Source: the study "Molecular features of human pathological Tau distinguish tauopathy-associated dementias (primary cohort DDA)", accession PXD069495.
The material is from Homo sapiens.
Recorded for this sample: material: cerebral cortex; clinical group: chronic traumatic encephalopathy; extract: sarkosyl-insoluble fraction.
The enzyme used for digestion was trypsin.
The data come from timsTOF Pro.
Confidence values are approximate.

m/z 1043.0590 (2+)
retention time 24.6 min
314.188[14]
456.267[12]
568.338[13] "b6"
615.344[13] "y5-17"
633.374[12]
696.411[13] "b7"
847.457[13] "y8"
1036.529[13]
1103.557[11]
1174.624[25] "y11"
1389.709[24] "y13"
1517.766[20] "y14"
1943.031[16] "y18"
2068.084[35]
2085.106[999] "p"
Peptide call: AAAQLLQSQAQQSGAQQTKK
Confidence in the match: probable, 90%
Other contenders: none found
Molecular formula: C86H149N29O31 | Theoretical neutral mass: 2084.0974 Da | Matched intensity: 92% | Backbone bonds with an ion: 5 of 19 | Taxon: Homo sapiens | Precursor neutral mass: 2084.103 Da